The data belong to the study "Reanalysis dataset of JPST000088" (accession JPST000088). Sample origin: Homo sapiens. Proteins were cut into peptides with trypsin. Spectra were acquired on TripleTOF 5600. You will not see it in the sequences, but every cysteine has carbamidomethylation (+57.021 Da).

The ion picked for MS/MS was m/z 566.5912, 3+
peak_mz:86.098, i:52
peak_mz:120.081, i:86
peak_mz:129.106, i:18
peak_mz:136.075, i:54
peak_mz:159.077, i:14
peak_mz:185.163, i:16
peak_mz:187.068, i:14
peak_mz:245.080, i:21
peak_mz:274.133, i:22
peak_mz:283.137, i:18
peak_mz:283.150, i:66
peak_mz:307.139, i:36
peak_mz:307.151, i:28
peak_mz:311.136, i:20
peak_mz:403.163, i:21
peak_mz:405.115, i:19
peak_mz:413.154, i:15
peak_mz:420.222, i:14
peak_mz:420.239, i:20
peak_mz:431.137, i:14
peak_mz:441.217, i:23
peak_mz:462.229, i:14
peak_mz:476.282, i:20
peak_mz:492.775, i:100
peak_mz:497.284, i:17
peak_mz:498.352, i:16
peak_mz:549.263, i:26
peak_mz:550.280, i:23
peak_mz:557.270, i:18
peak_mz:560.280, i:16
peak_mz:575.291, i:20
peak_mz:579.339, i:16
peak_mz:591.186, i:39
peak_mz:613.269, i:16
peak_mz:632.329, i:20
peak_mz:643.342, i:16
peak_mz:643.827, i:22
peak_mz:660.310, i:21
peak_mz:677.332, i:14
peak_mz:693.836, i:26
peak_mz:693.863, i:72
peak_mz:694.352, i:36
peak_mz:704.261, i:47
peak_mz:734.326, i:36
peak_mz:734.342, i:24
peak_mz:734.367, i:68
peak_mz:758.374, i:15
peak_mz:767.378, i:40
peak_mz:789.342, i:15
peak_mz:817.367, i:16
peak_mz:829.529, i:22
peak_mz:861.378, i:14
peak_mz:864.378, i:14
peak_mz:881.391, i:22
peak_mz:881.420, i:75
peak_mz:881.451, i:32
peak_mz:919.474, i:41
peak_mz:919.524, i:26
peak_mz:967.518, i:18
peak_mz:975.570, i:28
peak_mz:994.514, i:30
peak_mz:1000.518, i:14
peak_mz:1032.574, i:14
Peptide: DADECLLFGQEICK
Match confidence: 99%
Next best: none in contention
Formula: C71H112N18O26S2
Calculated mass: 1696.7437 Da
Precursor error: +4.8 ppm
Intensity explained: 30%
Source protein: Latent-transforming growth factor beta-binding protein 1 (LTBP1, Q14766)
Position in protein: 1424-1437
Order not fixed by the main ion series: D1-A2, D3-E4, C5-L6, C13-K14
Fragment assignments:
- 86.098: imm. L/I
- 120.081: imm. F
- 159.077: a2
- 187.068: b2
- 307.139: y2
- 403.163: int(ECL)
- 420.222: y3
- 431.137: b4
- 441.217: y7^2
- 549.263: y4
- 660.310: y5-NH3
- 677.332: y5
- 704.261: b6
- 734.342: y6
- 864.378: y7-NH3
- 881.420: y7
- 994.514: y8